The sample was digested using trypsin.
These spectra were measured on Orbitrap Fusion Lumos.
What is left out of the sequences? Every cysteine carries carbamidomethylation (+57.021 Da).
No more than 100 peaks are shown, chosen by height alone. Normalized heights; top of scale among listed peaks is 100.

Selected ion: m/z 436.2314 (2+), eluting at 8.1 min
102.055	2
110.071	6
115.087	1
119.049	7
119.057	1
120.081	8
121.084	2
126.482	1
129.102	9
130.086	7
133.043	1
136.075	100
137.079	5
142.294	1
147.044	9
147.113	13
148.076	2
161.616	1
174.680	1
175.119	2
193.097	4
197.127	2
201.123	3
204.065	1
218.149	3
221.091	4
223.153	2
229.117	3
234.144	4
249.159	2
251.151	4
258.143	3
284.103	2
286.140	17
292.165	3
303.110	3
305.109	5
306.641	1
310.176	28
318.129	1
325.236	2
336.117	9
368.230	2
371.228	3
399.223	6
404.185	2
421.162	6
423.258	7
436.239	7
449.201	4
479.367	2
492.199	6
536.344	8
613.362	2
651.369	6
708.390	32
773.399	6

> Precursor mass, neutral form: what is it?
870.448 Da, the result of (m/z minus 1.00728) times 2.

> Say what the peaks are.
mz,ion
147.113,y1 +K
310.176,y2 +Y
423.258,y3 +L
536.344,y4 +L
651.369,y5 +D
708.390,y6 +G
221.091,b2 +YG
336.117,b3 +D
449.201,b4 +L
129.102,y1-H2O
130.086,y1-NH3
292.165,y2-H2O
193.097,a2
201.123,internal DL-CO
229.117,internal DL
286.140,internal GDL
399.223,internal GDLL
136.075,imm. Y
137.079,imm. Y+i

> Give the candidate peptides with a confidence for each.
YGDLLYK (very strong)

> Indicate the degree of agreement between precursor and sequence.
The deviation from the calculated m/z of 436.2316 is -0.5 ppm.